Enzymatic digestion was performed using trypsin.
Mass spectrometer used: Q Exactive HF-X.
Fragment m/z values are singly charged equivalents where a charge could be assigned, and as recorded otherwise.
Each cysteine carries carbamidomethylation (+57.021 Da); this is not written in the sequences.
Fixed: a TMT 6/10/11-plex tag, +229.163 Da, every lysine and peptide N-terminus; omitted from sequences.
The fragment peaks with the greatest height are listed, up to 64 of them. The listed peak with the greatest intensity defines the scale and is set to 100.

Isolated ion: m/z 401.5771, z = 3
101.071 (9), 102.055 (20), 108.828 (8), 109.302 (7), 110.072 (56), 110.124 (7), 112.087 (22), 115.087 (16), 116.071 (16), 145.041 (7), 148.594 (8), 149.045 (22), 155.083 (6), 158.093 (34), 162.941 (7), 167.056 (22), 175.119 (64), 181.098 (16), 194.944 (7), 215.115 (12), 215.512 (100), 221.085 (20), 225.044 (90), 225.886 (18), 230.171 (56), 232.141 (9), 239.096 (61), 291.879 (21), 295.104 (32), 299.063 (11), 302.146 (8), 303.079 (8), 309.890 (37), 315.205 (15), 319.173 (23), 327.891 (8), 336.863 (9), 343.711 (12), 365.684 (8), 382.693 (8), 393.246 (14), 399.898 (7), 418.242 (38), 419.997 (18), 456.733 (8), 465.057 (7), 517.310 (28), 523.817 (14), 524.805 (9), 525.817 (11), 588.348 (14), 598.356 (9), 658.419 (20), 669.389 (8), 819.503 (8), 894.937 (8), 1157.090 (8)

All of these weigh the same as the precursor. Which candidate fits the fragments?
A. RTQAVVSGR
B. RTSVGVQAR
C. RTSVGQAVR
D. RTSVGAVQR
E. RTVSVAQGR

Option: A; peptide: RTQAVVSGR. Matched b and y ions per candidate: 8 for A, 1 for B, 1 for C, 1 for D and 2 for E.

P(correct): 99%
Peak annotations: y1 175.12; intact tag 230.17; y4 418.24; y1-NH3 158.09; y5 517.31; y3 319.17; imm(R-NH3) 112.09; y6 588.35; b5++ 393.25; b4++ 343.71; y2-NH3 215.12; imm(Q) 101.07; y2 232.14; b3-NH3 598.36; y3-NH3 302.15; b4-NH3 669.39